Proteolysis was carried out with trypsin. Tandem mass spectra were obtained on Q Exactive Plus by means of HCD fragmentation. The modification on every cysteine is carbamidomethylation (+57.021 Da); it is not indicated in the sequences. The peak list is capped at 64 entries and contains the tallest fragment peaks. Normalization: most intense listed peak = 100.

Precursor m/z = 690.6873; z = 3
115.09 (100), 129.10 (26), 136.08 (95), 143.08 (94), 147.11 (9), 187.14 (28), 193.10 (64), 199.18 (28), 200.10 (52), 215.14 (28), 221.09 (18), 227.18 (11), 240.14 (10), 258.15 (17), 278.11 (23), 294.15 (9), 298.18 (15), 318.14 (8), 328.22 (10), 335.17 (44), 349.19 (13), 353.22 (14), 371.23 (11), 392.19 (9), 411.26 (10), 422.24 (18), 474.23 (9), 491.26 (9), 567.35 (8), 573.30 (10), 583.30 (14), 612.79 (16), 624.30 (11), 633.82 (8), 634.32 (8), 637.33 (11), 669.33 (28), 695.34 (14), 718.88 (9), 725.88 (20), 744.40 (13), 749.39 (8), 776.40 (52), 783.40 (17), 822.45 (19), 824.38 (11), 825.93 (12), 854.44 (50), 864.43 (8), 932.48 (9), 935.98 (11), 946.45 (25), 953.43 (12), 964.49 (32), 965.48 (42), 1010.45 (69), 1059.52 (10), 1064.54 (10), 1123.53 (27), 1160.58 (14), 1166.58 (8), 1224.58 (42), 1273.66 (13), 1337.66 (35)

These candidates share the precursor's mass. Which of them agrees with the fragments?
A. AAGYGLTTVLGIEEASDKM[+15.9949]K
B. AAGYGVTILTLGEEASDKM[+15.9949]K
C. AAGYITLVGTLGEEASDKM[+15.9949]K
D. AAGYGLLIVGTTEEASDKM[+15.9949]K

Pick B, AAGYGVTILTLGEEASDKM[+15.9949]K. A count of matched b and y ions gives 16 for A, 20 for B, 16 for C and 13 for D.

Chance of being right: 99%
Assignments:
147.11	y1
294.15	y2
422.24	y3
624.30	y5
695.34	y6
824.38	y7
1010.45	y9
1123.53	y10
1224.58	y11
612.79	y11(2+)
1337.66	y12
669.33	y12(2+)
725.88	y13(2+)
776.40	y14(2+)
825.93	y15(2+)
854.44	y16(2+)
935.98	y17(2+)
964.49	y18(2+)
143.08	b2
200.10	b3
129.10	y1-H2O
946.45	y9-CH4SO
1160.58	y11-CH4SO
1273.66	y12-CH4SO
637.33	y12-CH4SO(2+)
744.40	y14-CH4SO(2+)
822.45	y16-CH4SO(2+)
932.48	y18-CH4SO(2+)
115.09	a2
187.14	int TI-CO
193.10	int GY-CO
199.18	int IL-CO
215.14	int TI
221.09	int GY
227.18	int IL
240.14	int GVT-H2O
258.15	int GVT
278.11	int GYG
328.22	int TIL
371.23	int GVTI
136.08	imm(Y)